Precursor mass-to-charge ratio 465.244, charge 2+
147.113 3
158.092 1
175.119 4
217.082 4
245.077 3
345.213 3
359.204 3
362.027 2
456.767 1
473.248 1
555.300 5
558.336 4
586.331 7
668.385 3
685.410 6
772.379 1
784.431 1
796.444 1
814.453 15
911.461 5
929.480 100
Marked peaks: y1-NH3 at 158.092; y1 at 175.119; a2 at 217.082; b2 at 245.077; y3 at 359.204; y5-NH3 at 555.300; y6-NH3 at 668.385; y6 at 685.410; y7-H2O at 796.444; y7 at 814.453; parent at 929.480
Proposed sequence: DELGRPSR
Match confidence: almost certain, 99%
Also possible: none found
Mods: none; Formula: C37H64N14O14; Calculated mass: 928.4726 Da; Explained intensity: 84%; Backbone bonds with an ion: 4 of 7; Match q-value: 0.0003; From protein: Double-stranded RNA-specific editase 1 (Adarb1, Q91ZS8); Residues the ladder does not order: L3-R5, P6-S7

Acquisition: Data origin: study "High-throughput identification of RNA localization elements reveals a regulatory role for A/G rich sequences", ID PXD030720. Sample source (organism): Mus musculus. Sample conditions: material: RNA pull-down eluate from differentiated neuronal cell lysate; extract: desthiobiotinylated RNA affinity purification. Digestion was done with trypsin. Measured on Q Exactive HF. Peaks come from MaxQuant's processed lists, in which most multiply charged fragments are given as 1+.